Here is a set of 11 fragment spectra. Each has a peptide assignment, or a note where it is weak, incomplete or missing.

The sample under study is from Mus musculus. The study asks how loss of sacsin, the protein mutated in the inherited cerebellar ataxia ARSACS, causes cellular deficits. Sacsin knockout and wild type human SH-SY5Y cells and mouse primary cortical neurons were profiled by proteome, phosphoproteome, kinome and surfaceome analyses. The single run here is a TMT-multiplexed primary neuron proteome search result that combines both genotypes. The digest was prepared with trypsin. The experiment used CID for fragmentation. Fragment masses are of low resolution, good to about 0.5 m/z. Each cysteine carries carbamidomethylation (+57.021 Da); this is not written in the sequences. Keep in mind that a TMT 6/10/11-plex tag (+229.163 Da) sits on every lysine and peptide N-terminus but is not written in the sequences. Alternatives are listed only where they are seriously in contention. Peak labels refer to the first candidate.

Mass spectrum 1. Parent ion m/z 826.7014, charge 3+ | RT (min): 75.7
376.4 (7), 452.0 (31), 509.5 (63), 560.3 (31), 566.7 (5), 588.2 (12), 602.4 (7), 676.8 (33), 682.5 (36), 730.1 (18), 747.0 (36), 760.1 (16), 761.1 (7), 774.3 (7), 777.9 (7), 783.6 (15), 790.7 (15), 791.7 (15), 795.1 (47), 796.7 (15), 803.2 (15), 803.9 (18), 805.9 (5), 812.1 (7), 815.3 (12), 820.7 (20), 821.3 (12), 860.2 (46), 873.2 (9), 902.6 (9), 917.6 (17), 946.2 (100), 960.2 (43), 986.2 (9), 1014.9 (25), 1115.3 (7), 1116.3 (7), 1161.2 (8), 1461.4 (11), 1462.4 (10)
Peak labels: no ion series assigned
Top hit: not identified
Neutral mass: 2477.082 Da

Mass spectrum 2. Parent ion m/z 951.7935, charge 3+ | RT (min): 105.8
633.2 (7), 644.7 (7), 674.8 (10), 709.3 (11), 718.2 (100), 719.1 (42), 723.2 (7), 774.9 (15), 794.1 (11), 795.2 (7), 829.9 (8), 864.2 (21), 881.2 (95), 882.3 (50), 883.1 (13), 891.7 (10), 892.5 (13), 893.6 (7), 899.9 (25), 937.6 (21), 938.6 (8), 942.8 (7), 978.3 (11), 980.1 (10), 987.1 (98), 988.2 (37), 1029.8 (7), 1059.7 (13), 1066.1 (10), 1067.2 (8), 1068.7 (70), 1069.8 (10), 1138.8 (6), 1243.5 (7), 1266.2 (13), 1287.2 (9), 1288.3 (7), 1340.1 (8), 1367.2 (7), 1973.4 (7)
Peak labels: no ion series assigned
Top hit: no confident match
Neutral mass: 2852.359 Da

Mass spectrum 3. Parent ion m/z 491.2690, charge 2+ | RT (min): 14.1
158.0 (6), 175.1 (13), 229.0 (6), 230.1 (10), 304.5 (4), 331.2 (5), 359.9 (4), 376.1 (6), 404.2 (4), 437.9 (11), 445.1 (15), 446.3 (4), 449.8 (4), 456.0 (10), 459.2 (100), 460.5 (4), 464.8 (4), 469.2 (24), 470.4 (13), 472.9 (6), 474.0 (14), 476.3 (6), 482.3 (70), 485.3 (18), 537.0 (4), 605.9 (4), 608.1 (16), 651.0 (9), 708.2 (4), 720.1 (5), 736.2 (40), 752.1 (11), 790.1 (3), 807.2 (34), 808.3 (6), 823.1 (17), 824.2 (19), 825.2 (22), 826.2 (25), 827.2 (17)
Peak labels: no ion series assigned
Top hit: unidentified
Neutral mass: 980.523 Da

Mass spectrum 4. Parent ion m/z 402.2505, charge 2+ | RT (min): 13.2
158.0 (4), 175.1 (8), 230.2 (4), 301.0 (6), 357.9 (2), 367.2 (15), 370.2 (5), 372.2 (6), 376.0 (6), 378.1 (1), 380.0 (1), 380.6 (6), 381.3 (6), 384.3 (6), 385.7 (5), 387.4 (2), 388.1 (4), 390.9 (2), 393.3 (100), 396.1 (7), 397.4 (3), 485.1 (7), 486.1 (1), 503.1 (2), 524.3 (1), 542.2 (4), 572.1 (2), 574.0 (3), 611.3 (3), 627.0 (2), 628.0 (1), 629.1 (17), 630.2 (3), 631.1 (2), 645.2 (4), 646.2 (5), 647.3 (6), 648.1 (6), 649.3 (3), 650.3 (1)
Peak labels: no ion series assigned
Top hit: no peptide assigned
Neutral mass: 802.486 Da

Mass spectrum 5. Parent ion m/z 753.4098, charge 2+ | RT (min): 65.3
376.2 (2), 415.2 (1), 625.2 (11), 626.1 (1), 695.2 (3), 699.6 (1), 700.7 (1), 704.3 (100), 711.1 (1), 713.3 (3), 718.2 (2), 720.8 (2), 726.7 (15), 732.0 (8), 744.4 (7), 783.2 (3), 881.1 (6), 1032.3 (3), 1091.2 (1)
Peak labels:
* 376.2 = y1+
* 625.2 = b5+
* 626.1 = b5+ 13C
* 704.3 = p-H3PO4++
* 744.4 = p-H2O++
* 783.2 = y6-H3PO4+
* 881.1 = y6+
* 1032.3 = b10-H3PO4+
Top hit: GGAPLPPSGS[+79.9663]K [20%] / GGAPLPPS[+79.9663]GSK [20%] / anything else [60%]
Neutral mass: 1504.805 Da

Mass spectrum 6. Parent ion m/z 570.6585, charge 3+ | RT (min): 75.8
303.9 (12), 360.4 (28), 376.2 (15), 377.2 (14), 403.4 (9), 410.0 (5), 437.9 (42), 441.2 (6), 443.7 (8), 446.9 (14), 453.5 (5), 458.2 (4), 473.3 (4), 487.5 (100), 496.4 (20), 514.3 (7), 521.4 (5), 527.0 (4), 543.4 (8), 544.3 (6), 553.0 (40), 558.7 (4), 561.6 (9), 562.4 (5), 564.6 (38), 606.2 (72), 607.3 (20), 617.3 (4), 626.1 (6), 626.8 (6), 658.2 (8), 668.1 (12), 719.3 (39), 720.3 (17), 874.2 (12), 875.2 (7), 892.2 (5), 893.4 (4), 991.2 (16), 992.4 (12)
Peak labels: no ion series assigned
Top hit: unassigned
Neutral mass: 1708.954 Da

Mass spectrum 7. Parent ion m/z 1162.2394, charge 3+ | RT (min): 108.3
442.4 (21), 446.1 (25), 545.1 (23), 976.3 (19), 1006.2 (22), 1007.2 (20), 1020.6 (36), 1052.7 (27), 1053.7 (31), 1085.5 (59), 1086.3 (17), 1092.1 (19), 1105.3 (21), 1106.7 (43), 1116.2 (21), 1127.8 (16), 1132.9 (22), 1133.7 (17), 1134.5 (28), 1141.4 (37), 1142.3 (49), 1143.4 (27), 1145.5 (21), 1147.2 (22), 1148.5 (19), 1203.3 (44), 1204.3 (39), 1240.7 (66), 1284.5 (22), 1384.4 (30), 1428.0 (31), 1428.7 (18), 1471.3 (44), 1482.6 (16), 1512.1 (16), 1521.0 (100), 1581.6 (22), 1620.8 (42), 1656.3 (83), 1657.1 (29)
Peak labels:
* 442.4 = b2+
* 446.1 = y4+
* 545.1 = y5+
* 1085.5 = b18++
* 1132.9 = b19-H2O++ or b19-NH3++
* 1141.4 = b19++
* 1203.3 = y11+
* 1204.3 = y11+ 13C
* 1656.3 = b29++
Top hit: VIPISLFDDTSYTASEEALGDEEDIVEAAR [60%] / anything else [40%]
Neutral mass: 3483.696 Da

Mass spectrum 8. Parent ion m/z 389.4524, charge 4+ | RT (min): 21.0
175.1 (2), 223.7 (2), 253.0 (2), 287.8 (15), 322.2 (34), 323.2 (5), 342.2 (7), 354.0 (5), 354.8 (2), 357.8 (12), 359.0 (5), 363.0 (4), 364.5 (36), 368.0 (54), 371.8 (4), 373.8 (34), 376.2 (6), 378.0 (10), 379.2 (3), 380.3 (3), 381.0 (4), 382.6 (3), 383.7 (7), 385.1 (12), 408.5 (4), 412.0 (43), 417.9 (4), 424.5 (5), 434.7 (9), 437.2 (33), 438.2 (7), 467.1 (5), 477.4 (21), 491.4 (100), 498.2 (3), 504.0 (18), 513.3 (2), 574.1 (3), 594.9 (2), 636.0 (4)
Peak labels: no ion series assigned
Top hit: no peptide assigned
Neutral mass: 1553.780 Da

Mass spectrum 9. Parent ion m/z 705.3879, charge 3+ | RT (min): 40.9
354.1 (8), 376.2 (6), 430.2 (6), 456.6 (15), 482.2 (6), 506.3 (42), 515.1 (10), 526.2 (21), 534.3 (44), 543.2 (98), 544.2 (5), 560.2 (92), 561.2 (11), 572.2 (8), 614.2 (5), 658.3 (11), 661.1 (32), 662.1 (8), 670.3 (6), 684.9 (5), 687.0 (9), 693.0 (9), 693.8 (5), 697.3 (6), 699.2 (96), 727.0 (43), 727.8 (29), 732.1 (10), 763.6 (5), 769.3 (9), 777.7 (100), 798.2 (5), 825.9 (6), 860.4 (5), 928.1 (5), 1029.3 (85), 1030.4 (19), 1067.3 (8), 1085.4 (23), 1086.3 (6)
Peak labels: no ion series assigned
Top hit: unknown
Neutral mass: 2113.142 Da

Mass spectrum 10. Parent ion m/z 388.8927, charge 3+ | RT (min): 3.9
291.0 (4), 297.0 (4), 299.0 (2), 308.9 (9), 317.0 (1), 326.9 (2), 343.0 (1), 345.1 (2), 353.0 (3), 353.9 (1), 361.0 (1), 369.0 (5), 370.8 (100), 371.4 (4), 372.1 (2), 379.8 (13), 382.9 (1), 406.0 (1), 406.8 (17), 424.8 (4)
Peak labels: no ion series assigned
Top hit: unidentified
Neutral mass: 1163.656 Da

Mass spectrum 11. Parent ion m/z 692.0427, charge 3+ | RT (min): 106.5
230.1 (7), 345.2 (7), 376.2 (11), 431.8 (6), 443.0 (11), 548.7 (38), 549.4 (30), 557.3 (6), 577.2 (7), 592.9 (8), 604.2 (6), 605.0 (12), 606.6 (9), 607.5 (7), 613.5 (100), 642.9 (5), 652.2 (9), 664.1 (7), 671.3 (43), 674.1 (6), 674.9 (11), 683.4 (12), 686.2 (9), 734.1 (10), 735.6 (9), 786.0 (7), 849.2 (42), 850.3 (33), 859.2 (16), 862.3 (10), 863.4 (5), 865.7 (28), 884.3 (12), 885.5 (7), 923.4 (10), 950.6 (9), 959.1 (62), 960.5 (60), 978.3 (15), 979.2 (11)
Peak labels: no ion series assigned
Top hit: no peptide assigned
Neutral mass: 2073.106 Da